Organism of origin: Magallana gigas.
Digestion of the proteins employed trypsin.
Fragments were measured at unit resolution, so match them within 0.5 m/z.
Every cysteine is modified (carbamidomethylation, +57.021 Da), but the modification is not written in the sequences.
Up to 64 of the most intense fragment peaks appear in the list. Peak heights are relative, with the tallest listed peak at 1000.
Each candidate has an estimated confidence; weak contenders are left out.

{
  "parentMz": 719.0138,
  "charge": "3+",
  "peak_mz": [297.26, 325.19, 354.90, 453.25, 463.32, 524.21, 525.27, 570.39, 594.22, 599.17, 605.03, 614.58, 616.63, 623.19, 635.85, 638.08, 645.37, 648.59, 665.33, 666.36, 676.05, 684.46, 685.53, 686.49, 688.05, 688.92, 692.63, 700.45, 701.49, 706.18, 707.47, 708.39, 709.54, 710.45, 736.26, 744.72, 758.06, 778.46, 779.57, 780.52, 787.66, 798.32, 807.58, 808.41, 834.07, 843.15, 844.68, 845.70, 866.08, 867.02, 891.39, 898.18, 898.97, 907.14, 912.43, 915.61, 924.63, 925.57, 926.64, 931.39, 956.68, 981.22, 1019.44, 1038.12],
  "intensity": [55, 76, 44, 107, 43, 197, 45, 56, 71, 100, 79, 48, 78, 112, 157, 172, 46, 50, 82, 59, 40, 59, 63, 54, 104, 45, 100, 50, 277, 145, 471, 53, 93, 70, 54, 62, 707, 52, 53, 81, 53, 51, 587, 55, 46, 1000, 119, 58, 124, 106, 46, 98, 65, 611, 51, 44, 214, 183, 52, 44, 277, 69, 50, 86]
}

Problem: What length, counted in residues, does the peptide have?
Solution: Length: 18 residues.

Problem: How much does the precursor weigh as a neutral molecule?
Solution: It is 2154.020 Da, since (m/z − 1.00728) × 3 gives that value.

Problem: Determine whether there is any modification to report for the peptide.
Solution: None.

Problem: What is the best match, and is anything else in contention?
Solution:
1. ENVQAVLMGFDKDFHYNK - 0.99

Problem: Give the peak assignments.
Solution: 843.15 is y14^2; 758.06 is y12^2; 907.14 is y15^2; 807.58 is y13^2; 956.68 is y16^2; 701.49 is y11^2; 524.21 is b5-H2O; 638.08 is y16^3; 635.85 is y10^2; 623.19 is b6-H2O; 453.25 is b4-H2O; 898.18 is y15-H2O^2; 325.19 is b3-H2O

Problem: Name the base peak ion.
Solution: The m/z 843.15 peak is y14^2, meaning the last 14 residues (AVLMGFDKDFHYNK), charge 2+.